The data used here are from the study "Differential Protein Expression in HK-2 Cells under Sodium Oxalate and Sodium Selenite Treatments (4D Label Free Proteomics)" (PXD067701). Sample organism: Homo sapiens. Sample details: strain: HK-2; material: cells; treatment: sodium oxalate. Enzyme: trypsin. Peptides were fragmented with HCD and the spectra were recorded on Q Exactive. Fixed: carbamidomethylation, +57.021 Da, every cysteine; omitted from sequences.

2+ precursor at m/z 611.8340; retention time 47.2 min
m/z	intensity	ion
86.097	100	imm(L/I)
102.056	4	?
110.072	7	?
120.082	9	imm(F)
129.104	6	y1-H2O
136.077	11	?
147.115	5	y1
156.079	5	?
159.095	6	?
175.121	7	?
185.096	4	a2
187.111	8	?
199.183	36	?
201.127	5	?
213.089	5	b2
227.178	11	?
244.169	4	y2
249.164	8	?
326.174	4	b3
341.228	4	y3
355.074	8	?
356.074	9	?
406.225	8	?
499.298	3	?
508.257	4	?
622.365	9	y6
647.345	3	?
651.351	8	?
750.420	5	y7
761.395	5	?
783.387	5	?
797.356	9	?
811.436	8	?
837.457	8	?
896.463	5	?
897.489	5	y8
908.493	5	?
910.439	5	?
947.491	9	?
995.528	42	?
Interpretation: DPIFQPPSPPK
Probability correct: 99%
Mods: none; Molecular formula: C58H87N13O16; Monoisotopic mass: 1221.6394 Da; Precursor error: +11.5 ppm; Intensity explained: 38%; Protein: Folylpolyglutamate synthase, mitochondrial (FPGS, Q05932); Organism: Homo sapiens; Order not fixed by the main ion series: D1-P2, P6-S8